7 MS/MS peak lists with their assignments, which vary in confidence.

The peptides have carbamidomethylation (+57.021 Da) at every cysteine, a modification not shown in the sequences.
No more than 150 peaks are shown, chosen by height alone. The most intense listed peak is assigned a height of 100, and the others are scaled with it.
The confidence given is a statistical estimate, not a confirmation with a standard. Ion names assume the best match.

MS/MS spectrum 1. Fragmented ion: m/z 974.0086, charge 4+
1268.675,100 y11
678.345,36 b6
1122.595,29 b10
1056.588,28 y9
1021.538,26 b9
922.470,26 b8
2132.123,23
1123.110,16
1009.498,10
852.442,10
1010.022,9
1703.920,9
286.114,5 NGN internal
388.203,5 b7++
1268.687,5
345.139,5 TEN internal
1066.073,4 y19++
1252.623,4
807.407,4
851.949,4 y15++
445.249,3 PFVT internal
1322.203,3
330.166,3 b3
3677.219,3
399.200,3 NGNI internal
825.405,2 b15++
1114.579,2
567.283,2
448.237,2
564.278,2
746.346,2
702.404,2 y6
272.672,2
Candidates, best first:
1. TLDKGYPFVTENGNIILDTVFSSIPDPEKAELELK, probability 90%
Calculated monoisotopic mass: 3892.0034 Da
Intensity explained: 72%

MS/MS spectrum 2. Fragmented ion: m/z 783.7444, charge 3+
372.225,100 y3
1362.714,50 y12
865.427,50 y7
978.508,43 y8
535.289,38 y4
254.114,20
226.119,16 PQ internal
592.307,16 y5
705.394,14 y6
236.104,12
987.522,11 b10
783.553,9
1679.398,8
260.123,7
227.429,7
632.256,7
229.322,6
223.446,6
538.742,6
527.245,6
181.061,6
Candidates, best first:
1. VMSALGTDLVPSSILCIGYPQK, probability 90%
Calculated monoisotopic mass: 2348.2120 Da
Intensity explained: 77%

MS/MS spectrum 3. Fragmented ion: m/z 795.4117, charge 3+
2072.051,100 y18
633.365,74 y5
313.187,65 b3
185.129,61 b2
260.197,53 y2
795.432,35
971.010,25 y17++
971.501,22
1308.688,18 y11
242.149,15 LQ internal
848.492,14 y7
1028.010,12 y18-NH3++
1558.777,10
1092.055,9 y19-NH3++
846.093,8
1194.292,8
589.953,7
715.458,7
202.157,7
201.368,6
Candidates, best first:
1. ALQMGTSHHLAQNFSKPFEIK, probability 90%
Calculated monoisotopic mass: 2383.2107 Da
Intensity explained: 80%

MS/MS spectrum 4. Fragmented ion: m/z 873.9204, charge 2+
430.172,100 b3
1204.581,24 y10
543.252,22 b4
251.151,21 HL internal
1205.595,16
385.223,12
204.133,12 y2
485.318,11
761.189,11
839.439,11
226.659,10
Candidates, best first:
1. YEHLYVTIEHEEGK, probability 60%

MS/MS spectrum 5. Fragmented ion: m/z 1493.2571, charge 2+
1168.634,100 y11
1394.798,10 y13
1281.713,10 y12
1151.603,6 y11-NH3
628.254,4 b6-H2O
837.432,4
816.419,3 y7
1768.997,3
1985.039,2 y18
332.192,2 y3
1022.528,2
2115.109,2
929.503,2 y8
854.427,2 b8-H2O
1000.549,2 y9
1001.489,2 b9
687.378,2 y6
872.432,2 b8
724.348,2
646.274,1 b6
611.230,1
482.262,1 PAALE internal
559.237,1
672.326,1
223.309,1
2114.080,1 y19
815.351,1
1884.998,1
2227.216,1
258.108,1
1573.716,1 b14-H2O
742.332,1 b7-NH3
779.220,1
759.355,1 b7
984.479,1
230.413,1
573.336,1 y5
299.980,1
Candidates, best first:
1. SISNEDLLETDCTILIPAALENQINAK, probability 90%
Calculated monoisotopic mass: 2984.5012 Da
Intensity explained: 86%

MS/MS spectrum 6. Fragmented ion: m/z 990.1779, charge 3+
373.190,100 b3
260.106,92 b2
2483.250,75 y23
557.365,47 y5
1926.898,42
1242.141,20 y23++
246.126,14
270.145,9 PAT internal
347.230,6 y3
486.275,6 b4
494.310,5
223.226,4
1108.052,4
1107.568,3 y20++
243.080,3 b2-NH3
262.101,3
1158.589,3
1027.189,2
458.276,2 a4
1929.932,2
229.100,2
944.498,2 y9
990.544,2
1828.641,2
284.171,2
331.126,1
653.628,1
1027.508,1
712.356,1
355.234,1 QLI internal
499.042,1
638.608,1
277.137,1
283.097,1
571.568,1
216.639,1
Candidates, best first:
1. MQLIPATPAPEFREISGWANSDPLSIK, probability 90%
Calculated monoisotopic mass: 2967.5164 Da
Intensity explained: 79%

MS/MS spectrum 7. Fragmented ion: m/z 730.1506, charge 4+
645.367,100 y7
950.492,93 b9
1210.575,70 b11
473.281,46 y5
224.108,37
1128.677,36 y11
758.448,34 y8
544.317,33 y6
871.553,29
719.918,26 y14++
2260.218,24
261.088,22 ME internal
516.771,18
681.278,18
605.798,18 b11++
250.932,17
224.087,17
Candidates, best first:
1. ILSDHIEAAMEVVAPNVKELLTAAVGAR, probability 90%
Calculated monoisotopic mass: 2916.5743 Da
Intensity explained: 75%

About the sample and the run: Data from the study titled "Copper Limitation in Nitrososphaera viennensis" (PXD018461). Sample origin: Nitrososphaera viennensis EN76. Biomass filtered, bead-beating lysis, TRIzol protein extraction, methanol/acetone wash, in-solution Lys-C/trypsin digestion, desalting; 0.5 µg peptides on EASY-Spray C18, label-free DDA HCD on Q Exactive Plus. The protease used was trypsin. Instrument for these spectra: Q Exactive Plus. Fragment m/z values are singly charged equivalents where a charge could be assigned, and as recorded otherwise.